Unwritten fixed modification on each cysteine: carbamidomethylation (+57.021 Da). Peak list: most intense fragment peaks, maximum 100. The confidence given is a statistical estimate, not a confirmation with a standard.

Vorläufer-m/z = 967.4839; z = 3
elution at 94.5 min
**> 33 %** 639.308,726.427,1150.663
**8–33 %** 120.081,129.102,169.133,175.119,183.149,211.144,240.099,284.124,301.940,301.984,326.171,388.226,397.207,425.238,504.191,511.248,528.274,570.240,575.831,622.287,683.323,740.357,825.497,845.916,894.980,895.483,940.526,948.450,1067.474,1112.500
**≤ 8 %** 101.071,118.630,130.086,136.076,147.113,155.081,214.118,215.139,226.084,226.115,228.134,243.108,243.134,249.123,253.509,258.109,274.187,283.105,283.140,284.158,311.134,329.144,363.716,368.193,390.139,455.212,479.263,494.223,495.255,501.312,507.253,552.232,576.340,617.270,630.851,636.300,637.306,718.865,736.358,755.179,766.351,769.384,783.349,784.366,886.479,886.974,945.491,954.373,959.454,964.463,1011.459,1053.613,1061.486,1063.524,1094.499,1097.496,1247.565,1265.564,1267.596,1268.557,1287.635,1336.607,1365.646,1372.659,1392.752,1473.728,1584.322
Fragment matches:
101.071,immonium Q
155.081,internal PG
175.119,y1
183.149,internal PI-28
211.144,internal PI
214.118,internal NV
215.139,internal IT
228.134,internal LN
240.099,b2-18
243.108,internal NQ
243.134,internal EL
258.109,b2
274.187,y2
284.124,internal PGE
311.134,b3-18
326.171,internal PVE
329.144,b3
363.716,y6^2
388.226,y3
397.207,internal APVE
425.238,internal PIDV
455.212,internal PVEE
501.312,y4
507.253,b5-18
511.248,internal PGELN
570.240,internal PVEED
575.831,y10^2
630.851,y11-18^2
636.300,b6-18
639.308,internal PGELNQ
683.323,internal PVEEDI
726.427,y6
783.349,b7
825.497,y7
886.479,y16-17^2
886.974,y16-17^2+i
894.980,y16^2
895.483,y16^2+i
940.526,y8
945.491,y17^2
1011.459,b9
1053.613,y9
1094.499,b10-18
1112.500,b10
1150.663,y10
1392.752,y12
Proposed sequence: EQAPVEEDITPGELNQPIDVPQLNVR, probable
Modified residues: none | Share of listed intensity explained: 66% | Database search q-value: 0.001 | Precursor neutral mass: 2899.430 Da

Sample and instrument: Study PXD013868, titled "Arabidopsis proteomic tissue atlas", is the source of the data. The specimen is from Arabidopsis thaliana. Experimental condition: strain: Columbia-0; genotype: wild type. Protease used: trypsin. Peptides were fragmented with HCD and the spectra were recorded on Q Exactive HF.